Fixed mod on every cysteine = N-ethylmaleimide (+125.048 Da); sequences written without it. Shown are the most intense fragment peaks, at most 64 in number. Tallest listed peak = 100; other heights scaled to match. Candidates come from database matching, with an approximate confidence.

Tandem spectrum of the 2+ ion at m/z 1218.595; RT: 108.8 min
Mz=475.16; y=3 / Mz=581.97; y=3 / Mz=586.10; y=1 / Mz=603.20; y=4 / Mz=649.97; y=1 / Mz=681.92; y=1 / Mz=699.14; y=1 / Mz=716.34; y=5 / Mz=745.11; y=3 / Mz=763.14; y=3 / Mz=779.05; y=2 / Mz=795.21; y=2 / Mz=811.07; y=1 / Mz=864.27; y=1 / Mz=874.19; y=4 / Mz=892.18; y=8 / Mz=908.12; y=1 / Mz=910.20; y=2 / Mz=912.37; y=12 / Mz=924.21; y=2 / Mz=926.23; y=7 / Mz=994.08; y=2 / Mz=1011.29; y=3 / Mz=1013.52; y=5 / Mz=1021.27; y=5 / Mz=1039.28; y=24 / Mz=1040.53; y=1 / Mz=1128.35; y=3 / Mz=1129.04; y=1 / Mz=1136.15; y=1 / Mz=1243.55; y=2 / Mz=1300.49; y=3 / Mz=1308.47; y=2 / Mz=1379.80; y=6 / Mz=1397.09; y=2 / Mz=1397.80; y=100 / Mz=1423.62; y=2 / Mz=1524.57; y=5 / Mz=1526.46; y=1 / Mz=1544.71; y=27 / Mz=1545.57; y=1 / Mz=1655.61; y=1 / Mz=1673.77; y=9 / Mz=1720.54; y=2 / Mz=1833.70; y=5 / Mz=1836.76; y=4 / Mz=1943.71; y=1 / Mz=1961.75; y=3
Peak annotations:
475.16  y(5)
603.20  y(6)
716.34  y(7)
912.37  y(9)
1013.52  y(10)
1128.35  y(11)
1243.55  y(12)
1300.49  y(13)
1397.80  y(14)
1544.71  y(15)
1673.77  y(16)
1836.76  y(17)
763.14  b(6)
892.18  b(7)
1039.28  b(8)
1308.47  b(11)
1524.57  b(13)
1720.54  b(15)
1833.70  b(16)
1961.75  b(17)
745.11  b(6)-H2O
874.19  b(7)-H2O
1021.27  b(8)-H2O
1943.71  b(17)-H2O
1011.29  a(8)
1545.57  y(15) iso1
Top candidate: ELLDEYEFPGDDTPVIQGSALK
How sure: almost certain, 99%
Modified residues: none
Intensity explained: 85%
Cleavages seen: 12 of 21
Order not shown by the fragments: E1-E5, P14-V15, G18-K22

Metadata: The proteins underwent trypsin digestion. The fragmentation method was CID, and the measurements were made on Orbitrap Fusion Lumos. Fragment tolerance: 0.5 m/z.